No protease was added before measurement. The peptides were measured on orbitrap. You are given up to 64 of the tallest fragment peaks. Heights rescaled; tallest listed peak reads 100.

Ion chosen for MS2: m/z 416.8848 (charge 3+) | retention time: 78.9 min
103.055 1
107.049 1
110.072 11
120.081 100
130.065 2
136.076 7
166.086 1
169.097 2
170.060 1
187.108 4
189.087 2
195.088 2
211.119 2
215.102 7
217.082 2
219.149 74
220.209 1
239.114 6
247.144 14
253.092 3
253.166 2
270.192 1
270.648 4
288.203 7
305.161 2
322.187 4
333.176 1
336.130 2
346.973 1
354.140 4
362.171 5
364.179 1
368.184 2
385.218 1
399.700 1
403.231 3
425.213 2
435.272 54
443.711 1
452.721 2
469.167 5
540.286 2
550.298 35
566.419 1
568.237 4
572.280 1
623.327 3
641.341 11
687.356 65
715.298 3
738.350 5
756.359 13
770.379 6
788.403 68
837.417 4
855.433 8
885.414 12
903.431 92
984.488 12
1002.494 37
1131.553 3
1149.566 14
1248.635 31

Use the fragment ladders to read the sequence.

Precursor m/z = 416.8848, charge = 3+, neutral mass = 1247.633 Da.

With water plus a proton (19.018) as the starting point, the y ladder from the C-terminus reads:
y1 166.086: +147.068 = F
y2 322.187: +156.101 = R
y3 435.272: +113.085 = L/I
y4 550.298: +115.026 = D
y5 687.356: +137.058 = H
y6 788.403: +101.047 = T
y7 903.431: +115.028 = D
y8 1002.494: +99.063 = V
y9 1149.566: +147.072 = F
Gap between the last y ion and the whole peptide (MH+): 99.07 = V

The sequence assigned to this spectrum is VFVDTHDLRF, and its computed mass is 1247.630 Da. Caveat: nothing in these steps tells L from I.

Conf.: 99%
Ions assigned: 166.086 y1; 322.187 y2; 435.272 y3; 550.298 y4; 687.356 y5; 788.403 y6; 903.431 y7; 1002.494 y8; 1149.566 y9; 247.144 b2; 305.161 y2-NH3; 885.414 y7-H2O; 984.488 y8-H2O; 1131.553 y9-H2O; 219.149 a2; 1248.635 precursor; 187.108 int VD-CO; 189.087 int DT-CO; 211.119 int TH-CO; 215.102 int VD; 217.082 int DT; 239.114 int TH; 253.092 int HD; 270.192 int LR; 336.130 int DTH-H2O; 354.140 int DTH; 362.171 int FVD; 385.218 int DLR; 469.167 int DTHD; 110.072 Imm-H; 120.081 Imm-F